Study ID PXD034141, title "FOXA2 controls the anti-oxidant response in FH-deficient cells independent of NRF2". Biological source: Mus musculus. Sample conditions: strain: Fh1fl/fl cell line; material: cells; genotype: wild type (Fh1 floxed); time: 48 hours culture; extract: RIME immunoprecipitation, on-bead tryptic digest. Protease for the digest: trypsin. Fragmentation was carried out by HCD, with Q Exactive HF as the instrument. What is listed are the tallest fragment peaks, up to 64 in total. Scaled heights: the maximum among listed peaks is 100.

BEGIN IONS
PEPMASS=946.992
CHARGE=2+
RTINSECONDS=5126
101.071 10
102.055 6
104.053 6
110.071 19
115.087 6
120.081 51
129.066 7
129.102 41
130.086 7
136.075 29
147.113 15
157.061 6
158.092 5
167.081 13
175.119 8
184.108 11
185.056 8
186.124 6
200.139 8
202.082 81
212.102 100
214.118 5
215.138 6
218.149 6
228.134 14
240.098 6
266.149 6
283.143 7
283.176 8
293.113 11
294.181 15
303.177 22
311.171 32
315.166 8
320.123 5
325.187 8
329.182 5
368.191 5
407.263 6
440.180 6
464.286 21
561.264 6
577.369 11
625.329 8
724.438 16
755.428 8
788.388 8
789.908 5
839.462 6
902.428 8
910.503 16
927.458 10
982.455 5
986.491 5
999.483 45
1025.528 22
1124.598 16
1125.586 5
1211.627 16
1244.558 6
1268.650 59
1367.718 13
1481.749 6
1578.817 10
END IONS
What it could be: {"SNLPNVGSVDADFLGLFK": "high"}
Chemical formula: C86H133N21O27
Calculated monoisotopic mass: 1891.9680 Da
Matched intensity: 67%
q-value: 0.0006
Protein match: Crystallin beta-gamma domain containing 1 (Crybg1, A0A0G2JG52)
Species: Mus musculus
Explained peaks: 120.08 imm(F), 129.10 y1-H2O, 130.09 y1-NH3, 147.11 y1, 184.11 internal PN-CO, 185.06 b2-NH3, 186.12 internal NV-CO, 200.14 internal NL-CO, 202.08 b2, 212.10 internal PN, 214.12 internal NV, 228.13 internal NL, 294.18 y2, 311.17 internal PNV, 315.17 b3, 325.19 internal NLP, 368.19 internal PNVG, 407.26 y3, 464.29 y4, 577.37 y5, 625.33 b6, 724.44 y6, 789.91 y15++, 839.46 y7, 910.50 y8, 1025.53 y9, 1124.60 y10, 1211.63 y11, 1268.65 y12, 1367.72 y13, 1481.75 y14, 1578.82 y15